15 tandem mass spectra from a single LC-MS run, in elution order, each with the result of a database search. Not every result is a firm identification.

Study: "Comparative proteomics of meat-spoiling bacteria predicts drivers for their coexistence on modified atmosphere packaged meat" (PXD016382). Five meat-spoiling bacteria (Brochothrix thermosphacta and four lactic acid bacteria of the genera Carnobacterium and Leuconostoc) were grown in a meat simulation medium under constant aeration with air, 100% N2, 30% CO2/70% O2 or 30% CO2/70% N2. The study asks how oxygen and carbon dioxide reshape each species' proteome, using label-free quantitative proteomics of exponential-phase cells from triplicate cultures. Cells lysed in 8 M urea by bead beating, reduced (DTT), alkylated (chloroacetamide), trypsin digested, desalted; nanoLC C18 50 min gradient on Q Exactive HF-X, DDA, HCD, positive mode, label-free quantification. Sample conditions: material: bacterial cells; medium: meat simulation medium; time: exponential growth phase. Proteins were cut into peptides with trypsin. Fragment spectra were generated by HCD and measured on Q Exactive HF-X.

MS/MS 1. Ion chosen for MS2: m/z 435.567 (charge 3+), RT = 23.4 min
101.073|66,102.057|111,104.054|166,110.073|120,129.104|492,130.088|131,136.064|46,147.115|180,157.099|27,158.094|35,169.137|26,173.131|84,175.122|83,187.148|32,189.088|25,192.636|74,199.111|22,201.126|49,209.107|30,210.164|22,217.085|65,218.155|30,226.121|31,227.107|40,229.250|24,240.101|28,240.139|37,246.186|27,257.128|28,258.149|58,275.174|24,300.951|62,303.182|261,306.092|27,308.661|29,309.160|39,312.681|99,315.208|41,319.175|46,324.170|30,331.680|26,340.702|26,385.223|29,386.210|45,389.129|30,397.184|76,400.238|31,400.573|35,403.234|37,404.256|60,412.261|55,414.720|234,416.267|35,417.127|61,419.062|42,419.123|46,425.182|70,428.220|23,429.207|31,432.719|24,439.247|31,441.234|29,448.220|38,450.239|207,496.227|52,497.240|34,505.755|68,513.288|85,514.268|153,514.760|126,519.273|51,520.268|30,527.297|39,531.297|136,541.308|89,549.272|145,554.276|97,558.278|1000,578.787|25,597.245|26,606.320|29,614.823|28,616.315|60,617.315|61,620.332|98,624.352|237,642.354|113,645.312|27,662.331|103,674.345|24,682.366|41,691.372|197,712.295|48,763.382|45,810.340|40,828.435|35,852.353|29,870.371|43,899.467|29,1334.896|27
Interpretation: KVSPETMQQQK as its M+1 isotope
Conf.: 99%
Peaks accounted for: Q immonium = 101.073, E immonium = 102.057, M immonium = 104.054, y1-H2O = 129.104, y1-NH3 = 130.088, y1 = 147.115, b2-H2O = 210.164, y2-NH3 = 258.149, y2 = 275.174, b6-H2O++ = 312.681, b3 = 315.208, y3-H2O = 385.223, y3-NH3 = 386.210, y3 = 403.234, b4 = 412.261, y4-H2O = 513.288, y4-NH3 = 514.268, y4 = 531.297, b5 = 541.308, b6-H2O = 624.352, b6 = 642.354, y5-NH3 = 645.312, y5 = 662.331, y6 = 763.382

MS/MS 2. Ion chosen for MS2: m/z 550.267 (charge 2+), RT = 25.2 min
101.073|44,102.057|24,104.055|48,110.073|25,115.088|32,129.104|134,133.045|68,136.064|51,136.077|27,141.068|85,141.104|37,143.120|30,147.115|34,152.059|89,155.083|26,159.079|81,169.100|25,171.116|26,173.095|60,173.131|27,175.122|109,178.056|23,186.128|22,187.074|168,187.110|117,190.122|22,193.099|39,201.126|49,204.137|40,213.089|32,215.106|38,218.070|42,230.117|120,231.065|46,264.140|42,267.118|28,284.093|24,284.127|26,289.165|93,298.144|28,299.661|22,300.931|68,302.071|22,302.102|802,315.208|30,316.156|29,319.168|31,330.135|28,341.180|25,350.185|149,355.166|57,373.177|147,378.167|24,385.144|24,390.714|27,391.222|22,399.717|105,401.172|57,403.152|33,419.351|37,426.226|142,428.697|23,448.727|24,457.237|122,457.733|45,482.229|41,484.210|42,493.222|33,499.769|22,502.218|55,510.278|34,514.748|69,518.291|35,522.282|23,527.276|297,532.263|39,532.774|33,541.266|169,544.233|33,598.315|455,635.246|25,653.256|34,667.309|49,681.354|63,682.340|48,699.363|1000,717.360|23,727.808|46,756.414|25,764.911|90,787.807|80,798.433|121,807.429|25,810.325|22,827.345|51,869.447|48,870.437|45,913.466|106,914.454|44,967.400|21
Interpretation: ADDVTATHNR
Conf.: 99%
Peaks accounted for: H immonium = 110.073, internal-TA-H2O = 155.083, a2 = 159.079, internal-TA = 173.095, internal-VT-CO = 173.131, y1 = 175.122, b2 = 187.074, internal-DV-CO = 187.110, internal-VT = 201.126, internal-DV = 215.106, internal-DD = 231.065, b3-H2O = 284.093, y2 = 289.165, internal-DVT-H2O = 298.144, y5++ = 299.661, b3 = 302.102, internal-DVT = 316.156, internal-DDV = 330.135, y6-H2O++ = 341.180, y6++ = 350.185, a4 = 373.177, y7-H2O++ = 390.714, y7++ = 399.717, b4 = 401.172, y3 = 426.226, y8++ = 457.237, b5-H2O = 484.210, b5 = 502.218, y9++ = 514.748, y4 = 527.276, precursor-H2O++ = 541.266, y5 = 598.315, y6-H2O = 681.354, y6-NH3 = 682.340, y6 = 699.363, y7 = 798.433, y8 = 913.466

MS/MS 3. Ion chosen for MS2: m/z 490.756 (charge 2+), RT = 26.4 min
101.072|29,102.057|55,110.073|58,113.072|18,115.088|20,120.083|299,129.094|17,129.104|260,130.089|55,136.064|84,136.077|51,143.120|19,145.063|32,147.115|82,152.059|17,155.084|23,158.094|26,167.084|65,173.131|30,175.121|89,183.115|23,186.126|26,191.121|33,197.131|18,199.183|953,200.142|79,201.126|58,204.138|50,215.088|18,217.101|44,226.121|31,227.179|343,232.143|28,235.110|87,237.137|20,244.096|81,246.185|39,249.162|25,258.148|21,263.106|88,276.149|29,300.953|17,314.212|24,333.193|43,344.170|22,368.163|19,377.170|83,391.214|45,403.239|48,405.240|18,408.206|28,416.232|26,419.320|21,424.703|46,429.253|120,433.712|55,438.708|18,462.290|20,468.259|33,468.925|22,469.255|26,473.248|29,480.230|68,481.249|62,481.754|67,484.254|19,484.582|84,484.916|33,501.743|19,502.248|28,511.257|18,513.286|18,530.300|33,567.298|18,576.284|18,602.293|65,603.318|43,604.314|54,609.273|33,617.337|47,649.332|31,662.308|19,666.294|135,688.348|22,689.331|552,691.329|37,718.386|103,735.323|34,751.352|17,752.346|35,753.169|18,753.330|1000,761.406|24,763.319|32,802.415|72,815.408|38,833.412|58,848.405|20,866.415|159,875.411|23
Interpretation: ILSGEM(+15.99)TGR as its M+1 isotope
Conf.: 99%
Peaks accounted for: E immonium = 102.057, internal-SG = 145.063, y1-NH3 = 158.094, internal-LS-CO = 173.131, y1 = 175.121, internal-LS-H2O = 183.115, a2 = 199.183, internal-LS = 201.126, b2 = 227.179, y2 = 232.143, internal-LSG = 258.148, b3 = 314.212, y3 = 333.193, y7-H2O++ = 368.163, y7++ = 377.170, y4-CH4SO = 416.232, y8-H2O++ = 424.703, y8++ = 433.712, y4 = 480.230, precursor-H2O++ = 481.249, precursor-H2O++ iso1 = 481.754, y6-CH4SO = 602.293, y5 = 609.273, y6 = 666.294, y7-CH4SO = 689.331, y7-H2O = 735.323, y7 = 753.330, y8-CH4SO = 802.415, y8-H2O = 848.405, y8 = 866.415

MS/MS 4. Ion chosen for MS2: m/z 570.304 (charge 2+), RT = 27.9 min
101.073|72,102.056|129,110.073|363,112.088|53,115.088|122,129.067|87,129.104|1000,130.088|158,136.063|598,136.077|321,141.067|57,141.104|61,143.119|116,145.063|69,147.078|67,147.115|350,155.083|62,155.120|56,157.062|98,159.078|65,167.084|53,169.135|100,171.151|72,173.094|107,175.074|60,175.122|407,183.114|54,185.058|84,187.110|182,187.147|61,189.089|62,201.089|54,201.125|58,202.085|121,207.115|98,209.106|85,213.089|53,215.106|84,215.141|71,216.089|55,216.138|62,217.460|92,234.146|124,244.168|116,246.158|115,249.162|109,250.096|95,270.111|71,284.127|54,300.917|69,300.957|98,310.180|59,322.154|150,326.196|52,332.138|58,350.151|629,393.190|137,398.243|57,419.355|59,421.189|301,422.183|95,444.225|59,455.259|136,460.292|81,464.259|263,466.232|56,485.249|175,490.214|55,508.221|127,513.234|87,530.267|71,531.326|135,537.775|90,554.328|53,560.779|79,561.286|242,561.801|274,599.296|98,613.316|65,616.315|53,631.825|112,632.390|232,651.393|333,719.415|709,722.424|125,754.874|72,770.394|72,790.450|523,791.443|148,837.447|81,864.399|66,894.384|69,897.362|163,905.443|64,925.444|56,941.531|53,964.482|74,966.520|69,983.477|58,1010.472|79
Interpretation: (-18.01)-ETHASTATIAR
Conf.: 75%
Could also be: anything else (prob. 25%)
Peaks accounted for: E immonium = 102.056, H immonium = 110.073, R-NH3 immonium = 112.088, y1 = 175.122, b2 = 213.089, y2 = 246.158, a3 = 322.154, b3-H2O = 332.138, b3 = 350.151, a4 = 393.190, b4 = 421.189, y9-H2O++ = 455.259, y4 = 460.292, y9++ = 464.259, b5-H2O = 490.214, b5 = 508.221, y5 = 531.326, precursor-H2O++ = 561.286, y7 = 719.415, y8 = 790.450

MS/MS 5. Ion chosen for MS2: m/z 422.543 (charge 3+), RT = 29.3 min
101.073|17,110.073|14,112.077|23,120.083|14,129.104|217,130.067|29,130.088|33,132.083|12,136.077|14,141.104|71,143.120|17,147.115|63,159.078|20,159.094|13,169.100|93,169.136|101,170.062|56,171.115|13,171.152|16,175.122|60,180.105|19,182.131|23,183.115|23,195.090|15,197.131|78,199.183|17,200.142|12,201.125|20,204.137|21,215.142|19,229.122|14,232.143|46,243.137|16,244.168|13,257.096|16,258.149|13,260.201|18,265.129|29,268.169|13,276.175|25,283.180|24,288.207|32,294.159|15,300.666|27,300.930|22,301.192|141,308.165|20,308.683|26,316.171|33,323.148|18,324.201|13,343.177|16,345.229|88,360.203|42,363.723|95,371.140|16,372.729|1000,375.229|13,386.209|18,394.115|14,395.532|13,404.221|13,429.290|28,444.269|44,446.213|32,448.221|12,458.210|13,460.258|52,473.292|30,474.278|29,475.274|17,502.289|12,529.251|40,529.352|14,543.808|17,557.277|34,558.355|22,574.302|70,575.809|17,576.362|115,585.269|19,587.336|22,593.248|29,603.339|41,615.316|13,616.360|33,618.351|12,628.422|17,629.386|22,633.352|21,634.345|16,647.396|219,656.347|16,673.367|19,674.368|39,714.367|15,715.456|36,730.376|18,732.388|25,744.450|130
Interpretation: AKDMM(+15.99)VNDGIR
Conf.: 80%
Could also be: AKDM(+15.99)MVNDGIR (prob. 10%)
Positional isomers that this scan does not fully resolve.
Peaks accounted for (top candidate): y1 = 175.122, b2-H2O = 182.131, b2-NH3 = 183.115, b2 = 200.142, y2 = 288.207, y3 = 345.229, b4 = 446.213, y4 = 460.258, b5-CH4SO = 529.251, y5-NH3 = 557.277, y5 = 574.302, b5 = 593.248, y6-NH3 = 656.347, y6 = 673.367

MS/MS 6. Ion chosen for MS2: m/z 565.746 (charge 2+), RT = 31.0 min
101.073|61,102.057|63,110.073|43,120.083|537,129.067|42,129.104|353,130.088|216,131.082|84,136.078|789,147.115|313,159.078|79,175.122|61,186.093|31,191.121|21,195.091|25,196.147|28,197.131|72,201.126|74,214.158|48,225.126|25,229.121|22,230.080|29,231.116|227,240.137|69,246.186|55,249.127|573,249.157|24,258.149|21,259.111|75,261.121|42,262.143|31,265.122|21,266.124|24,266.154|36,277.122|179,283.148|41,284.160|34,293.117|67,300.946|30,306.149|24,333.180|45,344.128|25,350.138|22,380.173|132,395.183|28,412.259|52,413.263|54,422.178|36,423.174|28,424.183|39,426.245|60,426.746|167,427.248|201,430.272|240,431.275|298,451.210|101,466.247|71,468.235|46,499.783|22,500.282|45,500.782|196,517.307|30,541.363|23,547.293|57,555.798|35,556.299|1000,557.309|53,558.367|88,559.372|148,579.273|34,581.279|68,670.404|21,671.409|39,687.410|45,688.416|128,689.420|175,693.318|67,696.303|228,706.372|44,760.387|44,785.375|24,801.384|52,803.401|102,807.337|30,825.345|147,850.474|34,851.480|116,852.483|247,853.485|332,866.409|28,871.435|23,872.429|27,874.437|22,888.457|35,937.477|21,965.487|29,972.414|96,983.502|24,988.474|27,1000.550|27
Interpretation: SAFEN(+0.98)DYQR
Conf.: 75%
Could also be: anything else (prob. 25%)
Peaks accounted for: Q immonium = 101.073, E immonium = 102.057, F immonium = 120.083, a2 = 131.082, Y immonium = 136.078, b2 = 159.078, y1 = 175.122, b3 = 306.149, y3 = 466.247, y4 = 581.279, y5 = 696.303, y6-H2O = 807.337, y6 = 825.345, y7 = 972.414

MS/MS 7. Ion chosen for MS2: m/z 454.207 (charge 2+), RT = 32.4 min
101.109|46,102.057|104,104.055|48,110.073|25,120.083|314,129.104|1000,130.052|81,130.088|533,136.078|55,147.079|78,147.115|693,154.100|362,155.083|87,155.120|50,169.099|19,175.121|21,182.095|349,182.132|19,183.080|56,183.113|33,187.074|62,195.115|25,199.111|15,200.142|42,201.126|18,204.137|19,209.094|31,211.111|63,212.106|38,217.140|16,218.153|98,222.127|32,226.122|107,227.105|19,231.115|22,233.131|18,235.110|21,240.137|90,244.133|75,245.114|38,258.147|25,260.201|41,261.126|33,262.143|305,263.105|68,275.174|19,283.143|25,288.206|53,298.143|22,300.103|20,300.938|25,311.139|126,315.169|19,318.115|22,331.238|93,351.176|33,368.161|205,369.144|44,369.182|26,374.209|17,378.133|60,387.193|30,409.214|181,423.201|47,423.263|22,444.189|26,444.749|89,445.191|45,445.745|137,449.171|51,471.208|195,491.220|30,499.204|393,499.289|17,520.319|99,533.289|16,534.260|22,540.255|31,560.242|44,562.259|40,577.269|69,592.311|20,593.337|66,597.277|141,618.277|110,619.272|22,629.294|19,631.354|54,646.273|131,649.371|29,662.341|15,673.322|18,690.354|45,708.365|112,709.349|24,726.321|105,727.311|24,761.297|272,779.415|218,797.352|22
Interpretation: unidentified

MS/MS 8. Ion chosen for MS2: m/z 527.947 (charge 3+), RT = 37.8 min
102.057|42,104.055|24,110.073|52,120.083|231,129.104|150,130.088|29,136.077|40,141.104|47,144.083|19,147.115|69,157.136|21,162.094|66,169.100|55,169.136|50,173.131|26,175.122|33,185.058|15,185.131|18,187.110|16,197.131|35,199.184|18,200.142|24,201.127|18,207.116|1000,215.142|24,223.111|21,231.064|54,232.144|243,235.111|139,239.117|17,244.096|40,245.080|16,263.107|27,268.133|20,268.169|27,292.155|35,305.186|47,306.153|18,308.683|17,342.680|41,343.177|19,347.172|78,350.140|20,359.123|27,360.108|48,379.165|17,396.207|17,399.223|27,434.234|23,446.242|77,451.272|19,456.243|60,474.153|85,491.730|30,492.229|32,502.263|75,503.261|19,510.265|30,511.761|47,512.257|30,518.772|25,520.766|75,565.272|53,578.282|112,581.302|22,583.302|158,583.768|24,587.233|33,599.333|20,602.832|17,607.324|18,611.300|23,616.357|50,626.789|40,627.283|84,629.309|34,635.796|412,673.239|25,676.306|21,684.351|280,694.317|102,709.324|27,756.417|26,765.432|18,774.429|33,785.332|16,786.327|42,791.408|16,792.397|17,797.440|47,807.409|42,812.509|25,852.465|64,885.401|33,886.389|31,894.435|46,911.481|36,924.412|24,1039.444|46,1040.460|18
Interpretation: KLIM(+15.99)NASIEMEGTK as its M+1 isotope
Conf.: 90%
Peaks accounted for: E immonium = 102.057, M immonium = 104.055, y1-H2O = 129.104, y1-NH3 = 130.088, y1 = 147.115, b3-H2O++ = 169.136, y3 = 305.186, b5++ = 308.683, y4 = 434.234, y5 = 565.272, b5-NH3 = 599.333, b5 = 616.357, y6-H2O = 676.306, y6 = 694.317, b7-H2O = 756.417, b7 = 774.429, y7 = 807.409, y8 = 894.435

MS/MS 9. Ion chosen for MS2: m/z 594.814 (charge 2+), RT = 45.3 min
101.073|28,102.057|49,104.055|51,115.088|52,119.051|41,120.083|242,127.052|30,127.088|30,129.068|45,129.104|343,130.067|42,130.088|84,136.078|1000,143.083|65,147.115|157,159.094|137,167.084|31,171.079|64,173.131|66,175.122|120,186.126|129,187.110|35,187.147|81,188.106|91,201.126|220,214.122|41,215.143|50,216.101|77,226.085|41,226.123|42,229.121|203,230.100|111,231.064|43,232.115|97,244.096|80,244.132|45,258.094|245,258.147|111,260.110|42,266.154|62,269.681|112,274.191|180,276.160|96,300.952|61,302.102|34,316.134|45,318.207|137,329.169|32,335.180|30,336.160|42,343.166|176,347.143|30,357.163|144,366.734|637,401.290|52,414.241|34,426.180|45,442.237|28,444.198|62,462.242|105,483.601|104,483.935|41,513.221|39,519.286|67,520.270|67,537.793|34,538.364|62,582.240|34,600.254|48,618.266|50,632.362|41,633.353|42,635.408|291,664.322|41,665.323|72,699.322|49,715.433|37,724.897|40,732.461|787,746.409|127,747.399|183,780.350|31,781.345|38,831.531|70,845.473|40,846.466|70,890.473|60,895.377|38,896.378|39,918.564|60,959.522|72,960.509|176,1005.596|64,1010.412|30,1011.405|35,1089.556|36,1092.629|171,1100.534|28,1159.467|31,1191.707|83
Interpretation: VENVN(+0.98)IMNVR
Conf.: 45%
Could also be: VENVNIMN(+0.98)VR (prob. 40%)
Positional isomers that this scan does not fully resolve.
Peaks accounted for (top candidate): E immonium = 102.057, M immonium = 104.055, y1 = 175.122, a2 = 201.126, b2 = 229.121, y2 = 274.191, b3 = 343.166, a4 = 414.241, b4 = 442.237, y5 = 632.362, y6 = 747.399, y7 = 846.466, y8 = 960.509, y9 = 1089.556

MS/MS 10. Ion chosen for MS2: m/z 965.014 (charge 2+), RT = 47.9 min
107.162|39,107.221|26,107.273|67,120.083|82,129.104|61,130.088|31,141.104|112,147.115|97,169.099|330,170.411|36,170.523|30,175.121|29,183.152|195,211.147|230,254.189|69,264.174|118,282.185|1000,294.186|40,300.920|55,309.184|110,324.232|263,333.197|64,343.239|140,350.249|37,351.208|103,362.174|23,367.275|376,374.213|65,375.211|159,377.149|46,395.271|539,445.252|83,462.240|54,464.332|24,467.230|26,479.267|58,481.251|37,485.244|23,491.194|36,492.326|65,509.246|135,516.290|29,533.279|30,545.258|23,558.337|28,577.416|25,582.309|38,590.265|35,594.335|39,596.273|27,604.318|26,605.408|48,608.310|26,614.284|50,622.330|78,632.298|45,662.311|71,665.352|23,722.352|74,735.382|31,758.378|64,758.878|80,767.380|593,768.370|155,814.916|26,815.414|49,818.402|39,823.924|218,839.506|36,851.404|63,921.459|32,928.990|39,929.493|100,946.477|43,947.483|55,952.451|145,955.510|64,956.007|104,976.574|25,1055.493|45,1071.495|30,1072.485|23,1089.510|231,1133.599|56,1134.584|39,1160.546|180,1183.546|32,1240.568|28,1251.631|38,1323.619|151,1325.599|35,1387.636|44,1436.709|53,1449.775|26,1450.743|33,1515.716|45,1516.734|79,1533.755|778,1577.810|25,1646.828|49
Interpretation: APILPIYAHTENEQGFK as its M+1 isotope
Conf.: 99%
Peaks accounted for: F immonium = 120.083, y1-H2O = 129.104, y1-NH3 = 130.088, a2 = 141.104, y1 = 147.115, b2 = 169.099, internal-PI-CO = 183.152, internal-PI = 211.147, a3 = 254.189, b3-H2O = 264.174, b3 = 282.185, y2 = 294.186, internal-PIL = 324.232, y3-H2O = 333.197, y3 = 351.208, a4 = 367.275, internal-PIY = 374.213, b4 = 395.271, internal-PIYA = 445.252, y4-NH3 = 462.240, a5 = 464.332, y4 = 479.267, b5 = 492.326, y9++ = 545.258, a6 = 577.416, internal-PIYAH = 582.309, b6 = 605.408, y5 = 608.310, y11++ = 662.311, y6 = 722.352, y13-H2O++ = 758.378, y13-H2O++ iso1 = 758.878, y13++ = 767.380, y14-H2O++ = 814.916, y14-NH3++ = 815.414, y14++ = 823.924, b8 = 839.506, y7 = 851.404, y16++ = 928.990, y16++ iso1 = 929.493, y8 = 952.451, precursor-H2O++ = 955.510, precursor-NH3++ = 956.007, b9 = 976.574, y9-H2O = 1071.495, y9-NH3 = 1072.485, y9 = 1089.510, y10 = 1160.546, y11 = 1323.619, y12 = 1436.709, y13-NH3 = 1516.734, y13 = 1533.755, b14 = 1577.810, y14 = 1646.828

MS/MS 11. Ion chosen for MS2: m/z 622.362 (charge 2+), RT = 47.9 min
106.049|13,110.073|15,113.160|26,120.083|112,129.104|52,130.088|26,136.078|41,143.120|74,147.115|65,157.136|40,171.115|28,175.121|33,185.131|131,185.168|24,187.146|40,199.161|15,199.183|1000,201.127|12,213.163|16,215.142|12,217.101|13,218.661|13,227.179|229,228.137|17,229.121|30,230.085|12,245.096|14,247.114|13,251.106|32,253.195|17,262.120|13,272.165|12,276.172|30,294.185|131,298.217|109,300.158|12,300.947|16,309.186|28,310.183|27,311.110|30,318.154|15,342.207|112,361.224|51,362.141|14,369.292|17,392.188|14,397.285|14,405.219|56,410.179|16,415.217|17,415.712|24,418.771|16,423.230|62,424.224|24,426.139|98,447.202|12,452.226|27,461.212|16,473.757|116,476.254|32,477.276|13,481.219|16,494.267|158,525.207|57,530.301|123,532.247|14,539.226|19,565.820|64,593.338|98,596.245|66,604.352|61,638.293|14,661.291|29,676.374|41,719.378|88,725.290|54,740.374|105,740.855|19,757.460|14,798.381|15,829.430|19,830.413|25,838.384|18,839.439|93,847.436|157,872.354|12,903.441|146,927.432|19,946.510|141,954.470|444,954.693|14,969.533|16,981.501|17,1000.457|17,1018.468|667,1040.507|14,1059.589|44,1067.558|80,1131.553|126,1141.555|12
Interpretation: LAIVQDKDSVR
Conf.: 99%
Peaks accounted for: a2 = 157.136, y1 = 175.121, b2 = 185.131, b3 = 298.217, y3 = 361.224, a4 = 369.292, b4 = 397.285, y7-H2O++ = 415.217, y7-NH3++ = 415.712, y7++ = 424.224, y8++ = 473.757, y4 = 476.254, y9++ = 530.301, y10++ = 565.820, y5 = 604.352, y6 = 719.378, y7-H2O = 829.430, y7-NH3 = 830.413, y7 = 847.436, y8 = 946.510, y9 = 1059.589

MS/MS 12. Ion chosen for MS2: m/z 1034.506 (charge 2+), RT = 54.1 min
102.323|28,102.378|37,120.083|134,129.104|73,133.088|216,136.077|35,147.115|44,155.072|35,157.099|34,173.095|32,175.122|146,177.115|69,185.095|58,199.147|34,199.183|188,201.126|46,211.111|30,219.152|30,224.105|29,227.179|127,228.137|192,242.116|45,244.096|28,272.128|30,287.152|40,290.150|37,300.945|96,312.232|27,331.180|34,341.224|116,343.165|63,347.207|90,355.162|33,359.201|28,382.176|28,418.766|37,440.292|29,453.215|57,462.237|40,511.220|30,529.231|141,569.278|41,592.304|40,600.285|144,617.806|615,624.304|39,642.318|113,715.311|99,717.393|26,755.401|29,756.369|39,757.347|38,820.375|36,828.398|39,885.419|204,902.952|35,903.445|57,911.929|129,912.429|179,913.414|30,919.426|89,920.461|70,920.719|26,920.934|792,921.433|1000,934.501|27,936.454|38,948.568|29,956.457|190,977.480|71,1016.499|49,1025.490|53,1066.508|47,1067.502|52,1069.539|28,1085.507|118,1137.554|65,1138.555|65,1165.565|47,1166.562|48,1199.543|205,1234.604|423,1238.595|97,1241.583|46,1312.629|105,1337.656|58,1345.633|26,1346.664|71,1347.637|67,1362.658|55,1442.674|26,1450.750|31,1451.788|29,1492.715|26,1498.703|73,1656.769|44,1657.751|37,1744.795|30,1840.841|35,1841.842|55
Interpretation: ILPSGTGEINEAGLDFYDR as its M+1 isotope
Conf.: 70%
Could also be: anything else (prob. 30%)
Peaks accounted for: F immonium = 120.083, Y immonium = 136.077, y1 = 175.122, a2 = 199.183, internal-PSG-H2O = 224.105, b2 = 227.179, internal-PSG = 242.116, y2 = 290.150, internal-PSGT = 343.165, y3 = 453.215, internal-PSGTGE = 529.231, y4 = 600.285, y5 = 715.311, b8 = 755.401, y15-NH3++ = 820.375, y6 = 828.398, y7 = 885.419, y17-H2O++ = 911.929, y17-NH3++ = 912.429, y17++ = 920.934, y17++ iso1 = 921.433, y8 = 956.457, y18++ = 977.480, precursor-NH3++ = 1025.490, y9-H2O = 1067.502, y9 = 1085.507, y10 = 1199.543, y11 = 1312.629, y13 = 1498.703, y15 = 1656.769, y17 = 1840.841, y17 iso1 = 1841.842

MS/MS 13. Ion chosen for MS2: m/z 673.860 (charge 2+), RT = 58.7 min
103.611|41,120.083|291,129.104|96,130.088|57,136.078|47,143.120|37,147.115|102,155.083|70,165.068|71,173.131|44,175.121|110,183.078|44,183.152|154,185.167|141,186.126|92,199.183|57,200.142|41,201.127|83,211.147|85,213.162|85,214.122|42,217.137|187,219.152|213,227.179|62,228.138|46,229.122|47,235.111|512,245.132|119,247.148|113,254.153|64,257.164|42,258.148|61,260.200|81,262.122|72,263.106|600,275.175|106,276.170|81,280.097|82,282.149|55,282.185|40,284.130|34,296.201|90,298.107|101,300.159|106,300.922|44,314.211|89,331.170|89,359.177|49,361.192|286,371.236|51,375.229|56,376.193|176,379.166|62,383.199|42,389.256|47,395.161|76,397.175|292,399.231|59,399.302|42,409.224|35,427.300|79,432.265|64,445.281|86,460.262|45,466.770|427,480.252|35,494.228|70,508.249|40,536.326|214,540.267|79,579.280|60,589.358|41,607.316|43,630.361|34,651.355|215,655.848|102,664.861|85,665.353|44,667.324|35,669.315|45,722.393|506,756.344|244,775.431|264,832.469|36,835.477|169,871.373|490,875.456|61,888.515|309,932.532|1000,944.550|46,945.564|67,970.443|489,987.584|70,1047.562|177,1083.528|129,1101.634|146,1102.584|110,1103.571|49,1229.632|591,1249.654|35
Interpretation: PFGGINMANNALK
Conf.: 75%
Could also be: anything else (prob. 25%)
Peaks accounted for: F immonium = 120.083, y1-H2O = 129.104, y1-NH3 = 130.088, y1 = 147.115, a2 = 217.137, b2 = 245.132, y2 = 260.200, y3-NH3 = 314.211, b4 = 359.177, y4 = 445.281, y6 = 630.361, y8 = 875.456, y11 = 1102.584, y12 = 1249.654

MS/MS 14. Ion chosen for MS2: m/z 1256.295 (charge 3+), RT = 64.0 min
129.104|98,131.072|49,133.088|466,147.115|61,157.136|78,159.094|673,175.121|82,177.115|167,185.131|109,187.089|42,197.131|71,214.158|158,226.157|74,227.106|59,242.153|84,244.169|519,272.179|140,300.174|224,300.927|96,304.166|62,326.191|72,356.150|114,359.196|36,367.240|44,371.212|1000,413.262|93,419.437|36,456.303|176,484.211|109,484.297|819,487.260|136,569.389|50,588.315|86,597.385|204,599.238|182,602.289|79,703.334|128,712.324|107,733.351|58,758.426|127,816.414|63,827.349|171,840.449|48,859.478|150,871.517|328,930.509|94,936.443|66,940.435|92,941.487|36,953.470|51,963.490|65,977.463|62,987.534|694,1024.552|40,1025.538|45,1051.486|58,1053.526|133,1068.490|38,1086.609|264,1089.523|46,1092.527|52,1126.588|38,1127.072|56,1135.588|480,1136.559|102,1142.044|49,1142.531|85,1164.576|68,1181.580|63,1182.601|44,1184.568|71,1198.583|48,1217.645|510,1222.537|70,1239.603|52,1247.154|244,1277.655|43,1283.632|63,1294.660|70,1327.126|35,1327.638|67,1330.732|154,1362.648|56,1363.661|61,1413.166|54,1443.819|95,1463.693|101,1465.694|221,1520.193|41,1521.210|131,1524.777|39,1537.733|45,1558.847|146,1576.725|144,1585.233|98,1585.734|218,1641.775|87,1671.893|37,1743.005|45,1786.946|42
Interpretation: AIWLIQDTTAEQLSELKEC(+57.02)APEFEFITDQDPK as its M+1 isotope
Conf.: 95%
Peaks accounted for: y1-H2O = 129.104, y1 = 147.115, a2 = 157.136, W immonium = 159.094, b2 = 185.131, y2-H2O = 226.157, y2 = 244.169, y3 = 359.196, b3 = 371.212, internal-IWL = 413.262, a4 = 456.303, b4 = 484.297, y4 = 487.260, a5 = 569.389, b5 = 597.385, y5 = 602.289, y6 = 703.334, y12++ = 733.351, y7 = 816.414, b7 = 840.449, y8 = 963.490, y16++ = 977.463, b9-H2O = 1024.552, b9-NH3 = 1025.538, y18-H2O++ = 1089.523, y9 = 1092.527, y19++ = 1142.044, y20++ = 1198.583, y10 = 1239.603, y22++ = 1327.126, y22++ iso1 = 1327.638, y23++ = 1362.648, y24++ = 1413.166, y25++ = 1463.693, y12 = 1465.694, y26++ = 1521.210, y27-NH3++ = 1576.725, y27++ = 1585.233, y27++ iso1 = 1585.734, y28++ = 1641.775

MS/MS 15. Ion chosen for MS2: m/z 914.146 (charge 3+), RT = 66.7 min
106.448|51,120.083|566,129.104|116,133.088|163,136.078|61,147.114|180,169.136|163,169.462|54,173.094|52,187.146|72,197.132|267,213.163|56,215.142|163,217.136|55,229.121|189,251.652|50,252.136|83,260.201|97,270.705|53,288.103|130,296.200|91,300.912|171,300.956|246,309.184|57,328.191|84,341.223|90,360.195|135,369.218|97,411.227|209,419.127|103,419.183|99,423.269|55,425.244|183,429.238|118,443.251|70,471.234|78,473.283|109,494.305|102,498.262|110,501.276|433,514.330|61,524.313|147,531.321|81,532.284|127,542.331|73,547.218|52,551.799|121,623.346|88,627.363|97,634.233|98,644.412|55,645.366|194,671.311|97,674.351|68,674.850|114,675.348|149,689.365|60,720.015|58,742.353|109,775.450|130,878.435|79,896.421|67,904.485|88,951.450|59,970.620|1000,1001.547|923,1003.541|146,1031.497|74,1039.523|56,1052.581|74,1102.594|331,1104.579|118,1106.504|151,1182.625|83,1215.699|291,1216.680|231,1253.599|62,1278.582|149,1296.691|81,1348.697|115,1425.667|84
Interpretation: ATPVYIDTTSNDFVLTPEMIEAAIK as its M+1 isotope
Conf.: 99%
Peaks accounted for: F immonium = 120.083, y1-H2O = 129.104, Y immonium = 136.078, y1 = 147.114, b2 = 173.094, b3-H2O = 252.136, y2 = 260.201, a4 = 341.223, internal-PVY = 360.195, b4 = 369.218, internal-PEMI = 471.234, internal-PVYI = 473.283, y9++ = 501.276, y5 = 531.321, b5 = 532.284, y10++ = 551.799, b6-H2O = 627.363, y6 = 644.412, b6 = 645.366, internal-PEMIEA = 671.311, y7 = 775.450, y8 = 904.485, y9 = 1001.547, y19-NH3++ = 1039.523, y10 = 1102.594, y20++ = 1104.579, b12 = 1278.582, b13 = 1425.667